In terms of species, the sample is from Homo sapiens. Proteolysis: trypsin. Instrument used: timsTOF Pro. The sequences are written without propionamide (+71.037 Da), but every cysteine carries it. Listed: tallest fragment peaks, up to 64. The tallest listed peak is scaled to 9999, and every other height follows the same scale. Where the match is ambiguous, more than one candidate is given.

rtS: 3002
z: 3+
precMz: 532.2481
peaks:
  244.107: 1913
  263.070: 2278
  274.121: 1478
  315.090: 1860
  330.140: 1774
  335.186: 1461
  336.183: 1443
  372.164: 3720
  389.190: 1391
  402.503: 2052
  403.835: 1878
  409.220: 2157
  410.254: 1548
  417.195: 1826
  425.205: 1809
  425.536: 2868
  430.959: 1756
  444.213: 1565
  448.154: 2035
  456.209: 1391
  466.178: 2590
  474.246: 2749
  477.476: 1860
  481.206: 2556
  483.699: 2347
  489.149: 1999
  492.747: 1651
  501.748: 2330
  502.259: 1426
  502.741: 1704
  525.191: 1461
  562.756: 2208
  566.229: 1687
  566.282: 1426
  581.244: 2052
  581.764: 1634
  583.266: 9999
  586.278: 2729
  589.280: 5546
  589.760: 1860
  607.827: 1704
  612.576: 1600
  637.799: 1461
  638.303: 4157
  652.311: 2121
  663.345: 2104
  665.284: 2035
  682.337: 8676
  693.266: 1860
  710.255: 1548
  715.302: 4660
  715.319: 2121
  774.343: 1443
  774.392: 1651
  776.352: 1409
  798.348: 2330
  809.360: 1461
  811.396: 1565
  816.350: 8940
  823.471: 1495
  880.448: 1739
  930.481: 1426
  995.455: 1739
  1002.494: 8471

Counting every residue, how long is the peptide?
13 residues.

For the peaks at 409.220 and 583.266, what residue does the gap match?
The spacing of 174.046 matches cysteine (C) with propionamide, whose residue mass is 174.046.

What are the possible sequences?
1. SFHVEDTPVCFSR: 0.99

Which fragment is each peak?
372.164 → b3
409.220 → y3
481.206 → int(HVED)
562.756 → y9++
566.229 → y4-NH3
583.266 → y4
682.337 → y5
715.302 → b6
798.348 → b7-H2O
816.350 → b7
880.448 → y7
995.455 → y8

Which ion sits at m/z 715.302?
Peak at m/z 715.302, assigned b6: the first 6 residues (SFHVED), charge 1+.

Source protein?
Adenomatous polyposis coli protein (APC, P25054), residues 2011 to 2023.